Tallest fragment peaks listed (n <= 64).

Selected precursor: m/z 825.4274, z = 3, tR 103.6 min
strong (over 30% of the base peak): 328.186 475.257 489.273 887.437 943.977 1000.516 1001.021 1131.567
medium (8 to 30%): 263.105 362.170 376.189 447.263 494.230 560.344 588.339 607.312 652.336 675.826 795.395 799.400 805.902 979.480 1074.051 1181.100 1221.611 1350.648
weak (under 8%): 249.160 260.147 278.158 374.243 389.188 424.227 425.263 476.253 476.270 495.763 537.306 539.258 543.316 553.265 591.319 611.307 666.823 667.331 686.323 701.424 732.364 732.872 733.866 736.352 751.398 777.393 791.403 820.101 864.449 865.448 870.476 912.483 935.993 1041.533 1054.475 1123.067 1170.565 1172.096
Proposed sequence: LVDFIIYFLEEIDKEISEMK
Match confidence: 0.99
Other candidates: none
Mods: none
Molecular formula: C116H180N22O35S
Calculated monoisotopic mass: 2473.2702 Da
Share of listed intensity explained: 83%
Bonds covered: 16 of 19
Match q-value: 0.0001
Neutral mass: 2473.260 Da
Interpreted peaks:
ion	m/z
y18 2+	1131.567
y15 2+	943.977
y14 2+	887.437
y16 2+ M+1	1001.021
b3	328.186
b4	475.257
int DFII	489.273
y16 2+	1000.516
b5	588.339
a4	447.263
y17 2+	1074.051
y13 2+	805.902
int DFI	376.189
y19 2+	1181.100
y4	494.230
y8	979.480
int DF	263.105
a5	560.344
int VDF	362.170
y5	607.312
y10	1221.611
y11	1350.648
y11 2+	675.826
b6	701.424
y6	736.352
y18-NH3 2+	1123.067
y7	864.449
int YFLE	553.265
int FII	374.243
y3-H2O	389.188
y11-H2O 2+ M+1	667.331
y11-H2O 2+	666.823
y2	278.158
y10 2+	611.307
y19-H2O 2+	1172.096
int FIIY	537.306
y12 2+	732.364

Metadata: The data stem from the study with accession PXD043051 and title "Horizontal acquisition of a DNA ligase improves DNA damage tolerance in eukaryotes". Sample species: Adineta vaga. The sample: material: whole animal soluble protein extract. Peptides were produced with trypsin as the protease. Acquisition was done on timsTOF Pro.